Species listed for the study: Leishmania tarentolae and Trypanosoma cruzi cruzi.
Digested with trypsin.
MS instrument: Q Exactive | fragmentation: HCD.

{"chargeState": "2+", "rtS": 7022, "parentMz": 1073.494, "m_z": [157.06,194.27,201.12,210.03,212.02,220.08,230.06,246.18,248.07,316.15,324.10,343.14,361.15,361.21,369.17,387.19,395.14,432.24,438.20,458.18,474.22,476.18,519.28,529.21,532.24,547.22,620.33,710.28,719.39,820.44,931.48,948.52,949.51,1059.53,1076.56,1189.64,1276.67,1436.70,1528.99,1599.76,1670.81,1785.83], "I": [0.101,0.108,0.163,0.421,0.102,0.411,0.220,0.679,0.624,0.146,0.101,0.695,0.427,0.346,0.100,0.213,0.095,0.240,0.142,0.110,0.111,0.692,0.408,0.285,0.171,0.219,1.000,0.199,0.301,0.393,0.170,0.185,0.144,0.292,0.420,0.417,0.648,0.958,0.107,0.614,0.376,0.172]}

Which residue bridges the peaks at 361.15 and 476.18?
Gap of 115.03 observed, consistent with residue mass 115.03 for aspartate (D).

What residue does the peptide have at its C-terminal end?
Lysine [K].

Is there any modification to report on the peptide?
Yes, the peptide is modified: carbamidomethylation on C1 and carbamidomethylation on C7.

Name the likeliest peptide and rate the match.
C[+57.0215]SLDAYC[+57.0215]SLQQTVTSADVK (confidence 0.99)

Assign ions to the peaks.
246.18 y2
361.21 y3
432.24 y4
519.28 y5
620.33 y6
719.39 y7
820.44 y8
1076.56 y10
1189.64 y11
1276.67 y12
1436.70 y13
1599.76 y14
1670.81 y15
1785.83 y16
248.07 b2
361.15 b3
476.18 b4
547.22 b5
710.28 b6
931.48 y9-NH3
1059.53 y10-NH3
230.06 b2-H2O
343.14 b3-H2O
529.21 b5-H2O
220.08 a2
201.12 SL internal
316.15 SLD internal
324.10 YC[+57.0215] internal
387.19 SLDA internal

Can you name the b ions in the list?
b2, b3, b4, b5 and b6.